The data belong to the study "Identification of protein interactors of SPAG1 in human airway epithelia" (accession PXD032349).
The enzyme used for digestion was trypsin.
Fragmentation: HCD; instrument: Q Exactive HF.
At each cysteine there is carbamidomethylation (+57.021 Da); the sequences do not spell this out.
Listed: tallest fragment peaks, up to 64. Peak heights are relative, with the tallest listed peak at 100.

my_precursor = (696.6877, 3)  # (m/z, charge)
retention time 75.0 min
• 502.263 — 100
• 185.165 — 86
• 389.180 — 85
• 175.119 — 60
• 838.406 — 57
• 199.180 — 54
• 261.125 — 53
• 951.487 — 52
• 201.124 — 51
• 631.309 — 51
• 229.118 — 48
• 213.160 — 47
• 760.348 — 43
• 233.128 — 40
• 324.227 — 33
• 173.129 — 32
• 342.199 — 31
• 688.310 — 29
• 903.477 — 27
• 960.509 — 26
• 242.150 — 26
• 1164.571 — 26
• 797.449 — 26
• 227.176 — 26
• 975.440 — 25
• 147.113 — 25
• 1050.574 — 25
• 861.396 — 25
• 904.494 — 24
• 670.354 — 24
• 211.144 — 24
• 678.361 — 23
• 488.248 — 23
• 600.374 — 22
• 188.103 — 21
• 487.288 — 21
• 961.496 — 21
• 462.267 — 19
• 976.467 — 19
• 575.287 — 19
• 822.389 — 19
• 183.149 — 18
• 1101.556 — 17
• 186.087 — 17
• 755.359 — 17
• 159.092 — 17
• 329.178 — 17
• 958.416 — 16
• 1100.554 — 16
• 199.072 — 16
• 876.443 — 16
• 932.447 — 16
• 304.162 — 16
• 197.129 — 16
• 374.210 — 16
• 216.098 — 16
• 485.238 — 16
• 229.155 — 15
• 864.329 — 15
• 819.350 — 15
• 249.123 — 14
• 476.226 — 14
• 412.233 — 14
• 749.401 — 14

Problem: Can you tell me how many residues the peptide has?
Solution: 18 residues in total.

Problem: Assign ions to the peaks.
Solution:
y1 175.119
a2 233.128
b2 261.125
y2 304.162
internal-PLL 324.227
b3 374.210
y4-NH3 485.238
b4 487.288
y4 502.263
b5 600.374
y5 631.309
y6 760.348
y7 861.396
y8-NH3 958.416
y8 975.440

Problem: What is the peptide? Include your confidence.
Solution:
  YPLLLQSIGQNTEEPTER 0.90

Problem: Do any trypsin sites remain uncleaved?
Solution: No site was missed.

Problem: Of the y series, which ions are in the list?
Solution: y1, y2, y4, y5, y6, y7 and y8.

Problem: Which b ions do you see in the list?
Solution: b2, b3, b4 and b5.

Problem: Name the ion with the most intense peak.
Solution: The peak at m/z 502.263 is the ion y4, which here means the last 4 residues (PTER), charge 1+.